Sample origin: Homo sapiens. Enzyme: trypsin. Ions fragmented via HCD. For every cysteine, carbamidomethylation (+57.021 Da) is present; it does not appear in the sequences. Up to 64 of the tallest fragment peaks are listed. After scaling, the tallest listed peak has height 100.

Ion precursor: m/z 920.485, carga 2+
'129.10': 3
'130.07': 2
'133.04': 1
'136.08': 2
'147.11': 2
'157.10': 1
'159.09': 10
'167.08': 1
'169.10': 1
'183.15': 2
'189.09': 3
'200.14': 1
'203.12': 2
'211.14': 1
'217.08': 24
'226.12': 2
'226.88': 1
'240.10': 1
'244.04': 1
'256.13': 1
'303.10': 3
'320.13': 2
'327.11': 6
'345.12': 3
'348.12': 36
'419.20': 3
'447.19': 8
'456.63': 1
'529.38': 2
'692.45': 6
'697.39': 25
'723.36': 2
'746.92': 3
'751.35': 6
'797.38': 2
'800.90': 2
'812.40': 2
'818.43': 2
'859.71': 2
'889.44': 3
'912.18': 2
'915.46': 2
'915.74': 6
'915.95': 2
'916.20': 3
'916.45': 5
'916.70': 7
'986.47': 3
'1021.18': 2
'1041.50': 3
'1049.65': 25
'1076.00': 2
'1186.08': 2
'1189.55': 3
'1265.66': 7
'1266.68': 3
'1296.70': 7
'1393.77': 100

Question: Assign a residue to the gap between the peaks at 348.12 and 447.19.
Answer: Between the peaks lies a gap of 99.07, matching valine (V), for which the residue mass is 99.07.

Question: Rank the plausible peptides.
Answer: SEMVPSCPFIYIIRK
ID confidence: 90%
Next best: nothing close

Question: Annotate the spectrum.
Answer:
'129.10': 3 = y1-H2O
'130.07': 2 = unknown
'133.04': 1 = immonium C(cam)
'136.08': 2 = immonium Y
'147.11': 2 = y1
'157.10': 1 = unknown
'159.09': 10 = unknown
'167.08': 1 = unknown
'169.10': 1 = unknown
'183.15': 2 = unknown
'189.09': 3 = a2
'200.14': 1 = unknown
'203.12': 2 = unknown
'211.14': 1 = unknown
'217.08': 24 = b2
'226.12': 2 = unknown
'226.88': 1 = unknown
'240.10': 1 = unknown
'244.04': 1 = unknown
'256.13': 1 = unknown
'303.10': 3 = unknown
'320.13': 2 = a3
'327.11': 6 = internal PSC-H2O
'345.12': 3 = internal PSC
'348.12': 36 = b3
'419.20': 3 = a4
'447.19': 8 = b4
'456.63': 1 = unknown
'529.38': 2 = y4
'692.45': 6 = y5
'697.39': 25 = y11(2+)
'723.36': 2 = unknown
'746.92': 3 = y12(2+)
'751.35': 6 = unknown
'797.38': 2 = unknown
'800.90': 2 = unknown
'812.40': 2 = unknown
'818.43': 2 = unknown
'859.71': 2 = unknown
'889.44': 3 = unknown
'912.18': 2 = unknown
'915.46': 2 = unknown
'915.74': 6 = unknown
'915.95': 2 = unknown
'916.20': 3 = unknown
'916.45': 5 = unknown
'916.70': 7 = unknown
'986.47': 3 = unknown
'1021.18': 2 = unknown
'1041.50': 3 = unknown
'1049.65': 25 = y8
'1076.00': 2 = unknown
'1186.08': 2 = unknown
'1189.55': 3 = unknown
'1265.66': 7 = unknown
'1266.68': 3 = unknown
'1296.70': 7 = unknown
'1393.77': 100 = y11